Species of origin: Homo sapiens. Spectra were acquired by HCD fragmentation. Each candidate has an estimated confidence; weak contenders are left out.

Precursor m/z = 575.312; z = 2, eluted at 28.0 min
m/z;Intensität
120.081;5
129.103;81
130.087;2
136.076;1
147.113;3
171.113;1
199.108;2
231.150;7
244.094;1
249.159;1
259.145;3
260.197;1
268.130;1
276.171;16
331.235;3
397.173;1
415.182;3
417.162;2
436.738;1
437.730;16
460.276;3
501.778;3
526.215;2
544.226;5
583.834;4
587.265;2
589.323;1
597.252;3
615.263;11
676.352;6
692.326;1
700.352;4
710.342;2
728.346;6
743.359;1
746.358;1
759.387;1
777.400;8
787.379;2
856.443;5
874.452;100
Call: FKPTSEEALK 99%
Elemental formula: C52H84N12O17
Calculated mass: 1148.6077 Da
Share of listed intensity explained: 87%
Protein match: Regulator of G-protein signaling 3 (RGS3, P49796)
Protein positions: 1060-1069
Stretches of unproven order: none
Interpreted peaks: 120.081 (Imm-F), 129.103 (y1-18), 130.087 (y1-17), 147.113 (y1), 171.113 (int PT-28), 199.108 (int PT), 259.145 (b2-17), 260.197 (y2), 276.171 (b2), 331.235 (y3), 415.182 (int PTSE), 417.162 (int SEEA), 437.730 (y8^2+), 460.276 (y4), 501.778 (y9^2+), 544.226 (int PTSEE), 589.323 (y5), 615.263 (int PTSEEA), 676.352 (y6), 759.387 (y7-18), 777.400 (y7), 856.443 (y8-18), 874.452 (y8)